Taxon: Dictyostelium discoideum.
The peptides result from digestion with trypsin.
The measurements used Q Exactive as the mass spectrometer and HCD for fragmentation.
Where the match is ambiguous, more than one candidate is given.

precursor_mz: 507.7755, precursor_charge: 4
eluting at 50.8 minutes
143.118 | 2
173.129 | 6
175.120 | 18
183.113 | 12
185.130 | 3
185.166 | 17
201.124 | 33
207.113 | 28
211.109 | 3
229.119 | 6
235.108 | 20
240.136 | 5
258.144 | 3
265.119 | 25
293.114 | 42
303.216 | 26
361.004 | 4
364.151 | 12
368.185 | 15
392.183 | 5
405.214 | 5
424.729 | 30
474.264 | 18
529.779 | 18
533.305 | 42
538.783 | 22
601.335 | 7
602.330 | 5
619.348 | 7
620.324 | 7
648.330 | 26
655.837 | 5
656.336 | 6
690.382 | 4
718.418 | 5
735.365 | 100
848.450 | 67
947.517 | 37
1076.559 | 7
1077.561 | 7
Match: FKELTVAYEVLSDTEKR
Confidence: very strong, 99%
Molecular formula: C91H146N22O30
Precursor mass error: +7.6 ppm
Share of listed intensity explained: 96%
Backbone bonds with an ion: 12 of 16
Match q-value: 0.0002
From protein: Heat shock protein (ddj1, Q54VQ1)
Protein positions: 46-62
Observed mass: 2027.073 Da
Residues the ladder does not order: F1-E3, L4-T5, T14-E15
Peak identities: 175.120 y1, 303.216 y2, 533.305 y4, 648.330 y5, 735.365 y6, 368.185 y6²⁺, 848.450 y7, 424.729 y7²⁺, 947.517 y8, 474.264 y8²⁺, 1076.559 y9, 538.783 y9²⁺, 620.324 y10²⁺, 655.837 y11²⁺, 405.214 b3, 619.348 b5, 718.418 b6, 529.779 y9-H2O²⁺, 601.335 b5-H2O, 602.330 b5-NH3, 173.129 internal-TV-CO, 183.113 internal-TV-H2O, 201.124 internal-TV, 207.113 internal-AY-CO, 211.109 internal-EV-H2O, 229.119 internal-EV, 235.108 internal-AY, 240.136 internal-KE-H2O, 258.144 internal-KE, 265.119 internal-YE-CO, 293.114 internal-YE, 364.151 internal-AYE, 392.183 internal-YEV, 656.336 y11²⁺+i, 1077.561 y9+i